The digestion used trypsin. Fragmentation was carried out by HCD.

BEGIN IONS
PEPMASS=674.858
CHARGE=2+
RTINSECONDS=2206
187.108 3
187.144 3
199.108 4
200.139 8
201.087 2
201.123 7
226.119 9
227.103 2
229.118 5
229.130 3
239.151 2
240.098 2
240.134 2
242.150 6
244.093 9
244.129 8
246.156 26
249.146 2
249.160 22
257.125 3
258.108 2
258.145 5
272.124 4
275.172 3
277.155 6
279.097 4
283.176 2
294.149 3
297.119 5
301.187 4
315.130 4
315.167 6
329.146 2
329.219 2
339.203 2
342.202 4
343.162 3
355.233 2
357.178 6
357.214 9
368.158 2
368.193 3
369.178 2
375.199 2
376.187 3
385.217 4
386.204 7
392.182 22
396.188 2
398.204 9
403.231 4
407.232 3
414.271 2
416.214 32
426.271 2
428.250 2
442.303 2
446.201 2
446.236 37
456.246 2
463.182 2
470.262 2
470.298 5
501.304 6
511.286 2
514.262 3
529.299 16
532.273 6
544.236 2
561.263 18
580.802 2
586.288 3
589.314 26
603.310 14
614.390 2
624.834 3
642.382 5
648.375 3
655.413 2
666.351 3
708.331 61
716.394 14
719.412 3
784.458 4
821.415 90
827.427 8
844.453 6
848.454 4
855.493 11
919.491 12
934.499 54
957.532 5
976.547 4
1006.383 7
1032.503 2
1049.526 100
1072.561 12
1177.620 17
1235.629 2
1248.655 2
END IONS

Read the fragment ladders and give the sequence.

Taking the precursor at m/z 674.858 with its charge of 2+, we get a neutral mass of 1347.701 Da.

Start at 19.018 (water plus a proton) and follow the y series from the C-terminus:
y2 275.172: +256.154 = possibly K + Q
y3 403.231: +128.059 = Q
y4 532.273: +129.042 = E
y5 603.310: +71.037 = A
y6 716.394: +113.084 = L/I
y7 844.453: +128.059 = Q
y8 957.532: +113.079 = L/I
y9 1072.561: +115.029 = D
y10 1235.629: +163.068 = Y
MH+ - last y ion: 113.08 = L/I

With a proton (1.007) as the starting point, the b ladder from the N-terminus reads:
b2 277.155: +276.148 = possibly L/I + Y
b3 392.182: +115.027 = D

These singly charged ions give only part of the sequence: LYDLQLAEQ[256.154 Da]. I and L are not distinguished.

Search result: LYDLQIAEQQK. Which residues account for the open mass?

256.154: QK, 256.154 by calculation
Peptide mass: 1347.703 Da (calculated).

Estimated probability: 0.99
Peak identities:
249.160	a2
258.145	y2-NH3
275.172	y2
277.155	b2
385.217	y3-H2O
386.204	y3-NH3
392.182	b3
403.231	y3
470.262	y8-H2O++
514.262	y4-H2O
532.273	y4
586.288	y5-NH3
603.310	y5
666.351	p-NH3++
716.394	y6
827.427	y7-NH3
844.453	y7
957.532	y8
1072.561	y9
1235.629	y10
Probable second peptide in the scan: GSSTVAEALQLM[+15.9949]K, 2+, precursor 675.85. Ions: y2 294.149, y3 407.232, y5 648.375, y6 719.412, y7 848.454, y8 919.491